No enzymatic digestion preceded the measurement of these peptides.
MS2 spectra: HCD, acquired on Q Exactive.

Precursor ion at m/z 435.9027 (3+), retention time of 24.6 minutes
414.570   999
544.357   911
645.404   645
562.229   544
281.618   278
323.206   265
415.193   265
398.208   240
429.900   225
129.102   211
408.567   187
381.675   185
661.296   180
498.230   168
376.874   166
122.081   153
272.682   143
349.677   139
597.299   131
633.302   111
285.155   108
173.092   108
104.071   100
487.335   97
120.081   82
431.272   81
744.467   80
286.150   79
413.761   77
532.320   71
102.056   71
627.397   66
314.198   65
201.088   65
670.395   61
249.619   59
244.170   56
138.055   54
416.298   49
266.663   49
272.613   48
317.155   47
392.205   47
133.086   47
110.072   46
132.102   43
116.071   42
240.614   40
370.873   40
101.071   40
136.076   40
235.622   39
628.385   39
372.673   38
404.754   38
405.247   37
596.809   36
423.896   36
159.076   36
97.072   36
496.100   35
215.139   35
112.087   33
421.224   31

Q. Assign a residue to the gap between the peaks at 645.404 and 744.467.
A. The peaks are 99.063 apart, matching valine (V) with residue mass 99.068.

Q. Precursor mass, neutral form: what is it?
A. Multiplying (m/z − 1.00728) by 3 gives a neutral mass of 1304.686 Da.

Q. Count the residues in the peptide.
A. 11 residues in total.

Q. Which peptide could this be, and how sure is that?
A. REEM[Oxidation]VTGAKRL
Confidence: 0.99

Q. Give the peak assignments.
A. 414.570 [parent-CH4SO 3+], 544.357 [y5], 645.404 [y6], 562.229 [b4], 281.618 [b4 2+], 323.206 [y6 2+], 415.193 [b3], 429.900 [parent-H2O 3+], 381.675 [b6 2+], 661.296 [b5], 498.230 [b4-CH4SO], 272.682 [y5 2+], 597.299 [b5-CH4SO], 633.302 [a5], 487.335 [y4], 744.467 [y7], 286.150 [b2], 102.056 [imm. E], 627.397 [y6-H2O], 314.198 [y6-H2O 2+], 244.170 [y4 2+], 416.298 [y3], 272.613 [b4-H2O 2+], 132.102 [y1], 372.673 [b6-H2O 2+], 159.076 [int(TG)], 112.087 [imm. R-NH3]

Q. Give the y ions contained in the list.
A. y1, y3, y4, y5, y6 and y7.

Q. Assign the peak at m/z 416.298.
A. m/z 416.298: y3, the last 3 residues (KRL), charge 1+.

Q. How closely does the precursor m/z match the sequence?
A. We calculate m/z 435.9030, so the error is -0.6 ppm.